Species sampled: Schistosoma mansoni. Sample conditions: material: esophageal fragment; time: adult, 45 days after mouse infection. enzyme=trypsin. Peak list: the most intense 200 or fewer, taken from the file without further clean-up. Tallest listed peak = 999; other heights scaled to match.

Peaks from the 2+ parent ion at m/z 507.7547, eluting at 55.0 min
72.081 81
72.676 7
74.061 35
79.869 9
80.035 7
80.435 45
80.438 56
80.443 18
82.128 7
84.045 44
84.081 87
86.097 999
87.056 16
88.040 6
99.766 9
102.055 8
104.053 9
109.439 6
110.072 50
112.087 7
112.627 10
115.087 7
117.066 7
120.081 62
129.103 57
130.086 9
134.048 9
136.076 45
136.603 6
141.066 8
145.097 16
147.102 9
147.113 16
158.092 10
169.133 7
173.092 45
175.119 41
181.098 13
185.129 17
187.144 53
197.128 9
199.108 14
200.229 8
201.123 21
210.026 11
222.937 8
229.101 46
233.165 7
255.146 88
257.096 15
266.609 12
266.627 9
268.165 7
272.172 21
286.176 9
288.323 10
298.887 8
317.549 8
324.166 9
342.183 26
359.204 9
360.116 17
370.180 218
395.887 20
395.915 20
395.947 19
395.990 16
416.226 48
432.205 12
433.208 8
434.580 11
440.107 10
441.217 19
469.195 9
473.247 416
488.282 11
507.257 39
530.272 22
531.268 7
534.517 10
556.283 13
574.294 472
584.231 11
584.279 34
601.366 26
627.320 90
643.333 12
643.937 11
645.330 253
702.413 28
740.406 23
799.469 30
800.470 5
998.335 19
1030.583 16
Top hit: C[+39.9949]LLATGGSPR (confidence 75%); else another sequence or form (confidence 25%)
Measured neutral mass: 1013.495 Da
Interpreted peaks: {"175.119": "y1", "272.172": "y2", "359.204": "y3", "416.226": "y4", "473.247": "y5", "574.294": "y6", "645.330": "y7", "257.096": "b2", "370.180": "b3", "441.217": "b4", "158.092": "y1-NH3", "255.146": "y2-NH3", "556.283": "y6-H2O", "627.320": "y7-H2O", "740.406": "y8-H2O", "229.101": "a2", "342.183": "a3", "145.097": "internal AT-CO", "173.092": "internal AT", "185.129": "internal LA", "268.165": "internal LAT-H2O", "286.176": "internal LAT", "74.061": "T immonium", "86.097": "L/I immonium", "112.087": "R-NH3 immonium"}